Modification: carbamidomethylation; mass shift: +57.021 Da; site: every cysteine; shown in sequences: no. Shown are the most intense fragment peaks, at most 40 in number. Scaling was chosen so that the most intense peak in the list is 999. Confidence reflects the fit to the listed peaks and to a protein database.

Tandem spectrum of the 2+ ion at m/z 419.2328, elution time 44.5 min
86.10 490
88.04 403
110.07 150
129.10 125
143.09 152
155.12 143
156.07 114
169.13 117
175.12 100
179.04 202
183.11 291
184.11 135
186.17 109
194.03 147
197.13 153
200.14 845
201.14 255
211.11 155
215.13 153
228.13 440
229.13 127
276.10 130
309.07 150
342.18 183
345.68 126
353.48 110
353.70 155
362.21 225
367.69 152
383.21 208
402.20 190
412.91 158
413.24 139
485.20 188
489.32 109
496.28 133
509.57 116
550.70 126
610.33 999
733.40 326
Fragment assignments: 383.21 [y3 +NIH]; 496.28 [y4 +L]; 610.33 [y5 +N]; 362.21 [y6^2+ +I]; 228.13 [b2 +NI]; 342.18 [b3 +N]; 353.70 [y6-NH3^2+]; 211.11 [b2-NH3]; 200.14 [a2]; 86.10 [imm(L/I)]; 110.07 [imm(H)]
First choice: NINLNIH, fairly confident
Modified residues: none
Theoretical neutral mass: 836.4505 Da
Matched intensity: 46%
Observed mass: 836.451 Da
Order taken from the database: N5-H7

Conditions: Species: Haloferax mediterranei ATCC 33500. Sample conditions: strain: R-4 (ATCC 33500); material: membrane fraction (detergent micelles); genotype: wild type; treatment: anaerobic with 50 mM nitrate (denitrifying); time: 6 days anaerobic incubation; medium: 20% salt water with 0.5% yeast extract; extract: Triton X-100 solubilised membrane proteins; method: reversed-phase peptide LC, positive ESI QTOF, Auto MS/MS. Digestion enzyme: trypsin. Fragmentation = CID.